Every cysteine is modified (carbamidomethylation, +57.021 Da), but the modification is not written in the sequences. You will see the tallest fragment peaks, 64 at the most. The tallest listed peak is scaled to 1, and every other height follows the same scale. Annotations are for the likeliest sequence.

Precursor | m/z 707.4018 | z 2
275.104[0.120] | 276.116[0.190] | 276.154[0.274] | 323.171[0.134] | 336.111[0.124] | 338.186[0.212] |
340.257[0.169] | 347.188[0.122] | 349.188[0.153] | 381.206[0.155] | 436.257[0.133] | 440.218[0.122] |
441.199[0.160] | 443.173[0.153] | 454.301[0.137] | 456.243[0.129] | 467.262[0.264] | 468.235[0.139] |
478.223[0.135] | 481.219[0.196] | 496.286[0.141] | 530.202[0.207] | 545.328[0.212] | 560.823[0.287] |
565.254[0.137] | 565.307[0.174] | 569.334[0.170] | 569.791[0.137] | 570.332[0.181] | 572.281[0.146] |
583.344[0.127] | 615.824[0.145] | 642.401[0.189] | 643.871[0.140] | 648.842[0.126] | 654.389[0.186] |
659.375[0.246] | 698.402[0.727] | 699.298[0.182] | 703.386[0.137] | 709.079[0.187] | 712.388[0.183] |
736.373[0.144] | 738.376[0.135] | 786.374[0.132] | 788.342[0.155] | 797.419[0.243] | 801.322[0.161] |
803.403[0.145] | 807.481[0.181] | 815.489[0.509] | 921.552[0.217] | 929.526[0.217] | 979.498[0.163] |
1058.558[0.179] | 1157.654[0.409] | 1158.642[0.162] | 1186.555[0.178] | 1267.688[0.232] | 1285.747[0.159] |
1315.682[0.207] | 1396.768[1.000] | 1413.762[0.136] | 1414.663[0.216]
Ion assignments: y2 = 276.154 | y3 = 347.188 | y7 = 815.489 | y8 = 929.526 | y9 = 1058.558 | y10 = 1157.654 | y11 = 1285.747 | b6 = 712.388 | b11 = 1267.688 | b4-H2O = 467.262 | b7-H2O = 807.481 | b8-NH3 = 921.552 | b10-H2O++ = 560.823 | parent-H2O++ = 698.402 | LLL internal = 340.257 | NLLL internal = 454.301 | VENL internal = 456.243
ID: QKVENLLLEAEK, 99%
Formula: C62H108N16O21; Calculated mass: 1412.7875 Da; Explained intensity: 34%; Cleavages seen: 9 of 11; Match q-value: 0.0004; Source protein: Rho-associated protein kinase 2 (Rock2, P70336); Measured neutral mass: 1412.789 Da

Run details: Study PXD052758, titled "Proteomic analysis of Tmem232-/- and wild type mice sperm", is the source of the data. The sample was taken from Mus musculus. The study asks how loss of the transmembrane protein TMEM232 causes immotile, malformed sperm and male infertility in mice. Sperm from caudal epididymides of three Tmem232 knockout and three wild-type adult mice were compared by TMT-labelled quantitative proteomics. Proteins were subjected to digestion with trypsin. The instrument was timsTOF Pro. These are deconvoluted peaks, so an ion of higher charge, the precursor included, can appear at its 1+ m/z.